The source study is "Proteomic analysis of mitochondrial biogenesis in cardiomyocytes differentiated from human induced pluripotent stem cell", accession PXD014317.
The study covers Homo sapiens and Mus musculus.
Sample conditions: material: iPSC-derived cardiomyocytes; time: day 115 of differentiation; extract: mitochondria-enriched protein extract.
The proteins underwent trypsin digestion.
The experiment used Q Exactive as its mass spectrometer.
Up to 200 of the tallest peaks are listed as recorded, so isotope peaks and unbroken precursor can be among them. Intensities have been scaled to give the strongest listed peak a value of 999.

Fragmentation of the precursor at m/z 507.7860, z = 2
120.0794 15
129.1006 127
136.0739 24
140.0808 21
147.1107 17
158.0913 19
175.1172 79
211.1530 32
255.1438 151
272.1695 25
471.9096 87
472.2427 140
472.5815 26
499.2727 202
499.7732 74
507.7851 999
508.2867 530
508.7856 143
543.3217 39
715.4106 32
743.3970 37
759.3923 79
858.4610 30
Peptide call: RVSELSAPR
Conf.: 0.99
Elemental formula: C42H75N15O14; Mass error: -4.3 ppm; Matched intensity: 87%; Bond coverage: 5 of 8; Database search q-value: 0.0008; From protein: Mitochondrial carnitine/acylcarnitine carrier protein (SLC25A20, O43772); Location: 203-211
Peak annotations: 158.0913 -> y1-NH3; 175.1172 -> y1; 255.1438 -> y2-NH3; 272.1695 -> y2; 472.2427 -> b4; 499.2727 -> precursor-NH3²⁺; 499.7732 -> precursor-NH3²⁺ isotope; 507.7851 -> precursor²⁺; 508.2867 -> precursor²⁺ isotope; 508.7856 -> precursor²⁺ 2nd isotope; 543.3217 -> y5; 743.3970 -> b7; 759.3923 -> y7; 858.4610 -> y8